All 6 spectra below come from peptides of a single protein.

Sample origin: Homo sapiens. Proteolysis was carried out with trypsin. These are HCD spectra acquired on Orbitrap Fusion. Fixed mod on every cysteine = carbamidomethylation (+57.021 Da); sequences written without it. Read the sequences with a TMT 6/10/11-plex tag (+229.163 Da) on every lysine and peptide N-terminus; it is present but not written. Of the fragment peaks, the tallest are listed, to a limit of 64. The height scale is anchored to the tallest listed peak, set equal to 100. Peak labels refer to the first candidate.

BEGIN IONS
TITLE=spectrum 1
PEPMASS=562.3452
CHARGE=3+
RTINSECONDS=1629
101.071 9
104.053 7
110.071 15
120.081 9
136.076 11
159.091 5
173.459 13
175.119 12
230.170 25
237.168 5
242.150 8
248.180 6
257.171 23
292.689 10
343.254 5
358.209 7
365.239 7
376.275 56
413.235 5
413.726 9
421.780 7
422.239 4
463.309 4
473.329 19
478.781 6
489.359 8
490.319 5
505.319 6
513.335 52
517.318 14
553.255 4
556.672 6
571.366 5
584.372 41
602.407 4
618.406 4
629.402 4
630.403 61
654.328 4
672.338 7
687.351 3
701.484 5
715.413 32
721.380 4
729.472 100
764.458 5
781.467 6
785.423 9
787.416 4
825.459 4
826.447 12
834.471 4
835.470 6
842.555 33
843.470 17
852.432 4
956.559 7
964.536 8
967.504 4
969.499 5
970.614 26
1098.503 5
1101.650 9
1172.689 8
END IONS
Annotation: 376.275 is y1 | 513.335 is y2 | 257.171 is y2^2 | 584.372 is y3 | 292.689 is y3^2 | 715.413 is y4 | 358.209 is y4^2 | 843.470 is y5 | 422.239 is y5^2 | 956.559 is y6 | 478.781 is y6^2 | 343.254 is b1 | 517.318 is b3 | 630.403 is b4 | 729.472 is b5 | 842.555 is b6 | 970.614 is b7 | 1101.650 is b8 | 1172.689 is b9 | 826.447 is y5-NH3 | 413.726 is y5-NH3^2 | 602.407 is a4 | 556.672 is precursor-NH3^3 | 242.150 is internal-IQ | 101.071 is Q immonium | 104.053 is M immonium | 110.071 is H immonium | 230.170 is cleaved tag
Rank 1: LSSLVIQMAHK
Confidence: 99%

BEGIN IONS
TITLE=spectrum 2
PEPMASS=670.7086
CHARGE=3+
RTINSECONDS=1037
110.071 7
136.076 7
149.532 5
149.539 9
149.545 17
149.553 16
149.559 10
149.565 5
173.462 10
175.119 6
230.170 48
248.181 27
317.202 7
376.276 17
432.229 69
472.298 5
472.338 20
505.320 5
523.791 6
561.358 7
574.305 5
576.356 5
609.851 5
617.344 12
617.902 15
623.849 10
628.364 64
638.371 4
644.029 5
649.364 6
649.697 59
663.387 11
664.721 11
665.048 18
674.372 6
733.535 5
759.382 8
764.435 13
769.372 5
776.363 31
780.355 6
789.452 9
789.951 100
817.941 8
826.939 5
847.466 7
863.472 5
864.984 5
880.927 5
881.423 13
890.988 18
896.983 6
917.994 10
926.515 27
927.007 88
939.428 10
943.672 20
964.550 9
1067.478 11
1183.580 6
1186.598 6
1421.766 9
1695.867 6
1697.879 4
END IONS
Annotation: 376.276 is y1 | 505.320 is y2 | 576.356 is y3 | 663.387 is y4 | 764.435 is y5 | 964.550 is y7 | 789.951 is y10^2 | 847.466 is y11^2 | 317.202 is b1 | 432.229 is b2 | 523.791 is b5^2 | 623.849 is b7^2 | 674.372 is b8^2 | 230.170 is cleaved tag
Rank 1: SDPCKSLTSAEK
Confidence: 99%
Another precursor seems to contribute: SQESDYQPIKK (3+, m/z 670.72): 574.305 is b3 | 733.535 is y2 | 776.363 is b5 | 939.428 is b6 | 943.672 is y4

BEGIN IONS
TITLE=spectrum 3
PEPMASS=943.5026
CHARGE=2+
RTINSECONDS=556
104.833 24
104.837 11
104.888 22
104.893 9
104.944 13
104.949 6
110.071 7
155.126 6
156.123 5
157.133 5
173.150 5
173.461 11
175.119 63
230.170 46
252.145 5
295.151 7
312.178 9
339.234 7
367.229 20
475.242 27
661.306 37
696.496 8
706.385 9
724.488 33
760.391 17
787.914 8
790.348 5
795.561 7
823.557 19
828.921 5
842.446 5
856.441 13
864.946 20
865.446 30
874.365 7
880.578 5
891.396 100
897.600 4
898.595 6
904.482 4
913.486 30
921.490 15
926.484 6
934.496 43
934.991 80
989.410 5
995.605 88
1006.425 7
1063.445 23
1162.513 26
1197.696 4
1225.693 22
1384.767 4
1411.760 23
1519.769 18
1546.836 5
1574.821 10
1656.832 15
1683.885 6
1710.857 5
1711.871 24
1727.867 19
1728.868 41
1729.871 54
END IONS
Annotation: 175.119 is y1 | 312.178 is y2 | 475.242 is y3 | 661.306 is y5 | 790.348 is y6 | 891.396 is y7 | 1006.425 is y8 | 1063.445 is y9 | 1162.513 is y10 | 1519.769 is y11 | 760.391 is y11^2 | 367.229 is b1 | 724.488 is b2 | 823.557 is b3 | 880.578 is b4 | 995.605 is b5 | 1225.693 is b7 | 1411.760 is b9 | 706.385 is b9^2 | 1574.821 is b10 | 787.914 is b10^2 | 1711.871 is b11 | 856.441 is b11^2 | 295.151 is y2-NH3 | 874.365 is y7-NH3 | 339.234 is a1 | 696.496 is a2 | 795.561 is a3 | 1197.696 is a7 | 1546.836 is a10 | 1683.885 is a11 | 934.496 is precursor-H2O^2 | 934.991 is precursor-NH3^2 | 110.071 is H immonium | 230.170 is cleaved tag
Rank 1: HKVGDTEGEYHR
Confidence: 99%

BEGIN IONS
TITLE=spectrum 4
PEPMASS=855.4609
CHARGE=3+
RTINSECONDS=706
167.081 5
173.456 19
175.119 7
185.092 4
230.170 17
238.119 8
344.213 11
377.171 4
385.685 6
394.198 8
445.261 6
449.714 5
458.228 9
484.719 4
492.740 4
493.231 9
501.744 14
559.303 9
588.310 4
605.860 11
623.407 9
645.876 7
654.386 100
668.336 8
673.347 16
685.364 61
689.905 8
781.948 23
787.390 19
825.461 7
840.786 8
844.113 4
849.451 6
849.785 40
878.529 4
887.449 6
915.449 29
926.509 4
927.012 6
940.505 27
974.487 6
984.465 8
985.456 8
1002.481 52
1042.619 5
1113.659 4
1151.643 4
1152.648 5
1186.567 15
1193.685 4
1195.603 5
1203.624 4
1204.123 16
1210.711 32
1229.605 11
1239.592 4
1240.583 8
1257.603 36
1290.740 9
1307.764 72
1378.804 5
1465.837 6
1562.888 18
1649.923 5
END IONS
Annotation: 175.119 is y1 | 588.310 is y5 | 685.364 is y6 | 1042.619 is y7 | 1113.659 is y8 | 1210.711 is y9 | 605.860 is y9^2 | 1307.764 is y10 | 654.386 is y10^2 | 1378.804 is y11 | 689.905 is y11^2 | 1465.837 is y12 | 1562.888 is y13 | 781.948 is y13^2 | 1649.923 is y14 | 825.461 is y14^2 | 344.213 is b1 | 445.261 is b2 | 559.303 is b3 | 673.347 is b4 | 787.390 is b5 | 915.449 is b6 | 1002.481 is b7 | 1186.567 is b9 | 1257.603 is b10 | 940.505 is b14^2 | 668.336 is y6-NH3 | 1193.685 is y9-NH3 | 1290.740 is y10-NH3 | 645.876 is y10-NH3^2 | 984.465 is b7-H2O | 985.456 is b7-NH3 | 1239.592 is b10-H2O | 1240.583 is b10-NH3 | 887.449 is a6 | 974.487 is a7 | 1229.605 is a10 | 849.451 is precursor-H2O^3 | 849.785 is precursor-NH3^3 | 167.081 is internal-SP-H2O | 185.092 is internal-SP | 623.407 is internal-PPAK | 230.170 is cleaved tag
Rank 1: NTNNNQSPSAPPAKPPSTQR
Confidence: 99%

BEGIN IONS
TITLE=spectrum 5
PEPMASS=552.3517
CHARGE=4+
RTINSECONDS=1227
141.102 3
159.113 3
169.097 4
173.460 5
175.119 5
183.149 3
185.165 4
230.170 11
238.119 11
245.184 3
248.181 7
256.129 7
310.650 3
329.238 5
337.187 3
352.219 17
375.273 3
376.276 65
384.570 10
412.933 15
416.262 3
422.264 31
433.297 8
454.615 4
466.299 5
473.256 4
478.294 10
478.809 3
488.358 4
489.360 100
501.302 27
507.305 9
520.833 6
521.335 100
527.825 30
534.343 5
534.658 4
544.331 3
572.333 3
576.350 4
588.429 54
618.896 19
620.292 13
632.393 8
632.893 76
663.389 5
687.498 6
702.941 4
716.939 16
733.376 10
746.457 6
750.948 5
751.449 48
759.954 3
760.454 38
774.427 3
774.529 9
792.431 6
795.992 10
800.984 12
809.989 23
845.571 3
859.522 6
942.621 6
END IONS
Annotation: 376.276 is y1 | 489.360 is y2 | 245.184 is y2^2 | 588.429 is y3 | 687.498 is y4 | 774.529 is y5 | 845.571 is y6 | 942.621 is y7 | 329.238 is b1 | 466.299 is b2 | 527.825 is b6^2 | 352.219 is b6^3 | 576.350 is b7^2 | 384.570 is b7^3 | 632.893 is b8^2 | 422.264 is b8^3 | 454.615 is b9^3 | 716.939 is b10^2 | 478.294 is b10^3 | 760.454 is b11^2 | 507.305 is b11^3 | 809.989 is b12^2 | 859.522 is b13^2 | 751.449 is b11-H2O^2 | 800.984 is b12-H2O^2 | 141.102 is internal-PA-CO | 169.097 is internal-PA | 238.119 is internal-PAS-H2O | 256.129 is internal-PAS | 230.170 is cleaved tag
Rank 1: VHSSGKPIPASVVLK
Confidence: 99%

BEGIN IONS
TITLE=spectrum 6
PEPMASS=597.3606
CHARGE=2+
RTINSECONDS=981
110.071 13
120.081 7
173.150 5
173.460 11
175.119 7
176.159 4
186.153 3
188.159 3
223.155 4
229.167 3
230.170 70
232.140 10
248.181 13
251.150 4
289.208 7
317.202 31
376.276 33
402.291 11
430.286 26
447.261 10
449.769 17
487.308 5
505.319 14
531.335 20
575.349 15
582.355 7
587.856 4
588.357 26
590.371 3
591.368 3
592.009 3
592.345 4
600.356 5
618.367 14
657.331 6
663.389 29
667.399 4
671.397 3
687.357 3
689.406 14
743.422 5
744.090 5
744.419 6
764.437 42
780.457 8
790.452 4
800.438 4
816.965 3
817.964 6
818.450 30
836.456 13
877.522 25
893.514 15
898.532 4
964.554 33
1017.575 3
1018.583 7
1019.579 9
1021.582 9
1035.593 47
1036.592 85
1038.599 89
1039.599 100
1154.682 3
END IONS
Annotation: 376.276 is y1 | 505.319 is y2 | 663.389 is y4 | 764.437 is y5 | 877.522 is y6 | 317.202 is b1 | 430.286 is b2 | 531.335 is b3 | 618.367 is b4 | 689.406 is b5 | 818.450 is b6 | 487.308 is y2-H2O | 600.356 is b4-H2O | 671.397 is b5-H2O | 800.438 is b6-H2O | 289.208 is a1 | 402.291 is a2 | 590.371 is a4 | 790.452 is a6 | 588.357 is precursor-H2O^2 | 230.170 is cleaved tag
Rank 1: SLTSAEK
Confidence: 99%

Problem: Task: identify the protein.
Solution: A-kinase anchor protein 4 (AKAP4, Q5JQC9).

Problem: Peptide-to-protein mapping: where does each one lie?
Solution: HKVGDTEGEYHR (138-149), NTNNNQSPSAPPAKPPSTQR (184-203), LSSLVIQMAHK (224-234), VHSSGKPIPASVVLK (354-368), SDPCKSLTSAEK (484-495), SLTSAEK (489-495).

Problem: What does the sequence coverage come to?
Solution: Sequence coverage is 8% (70 of 854 residues).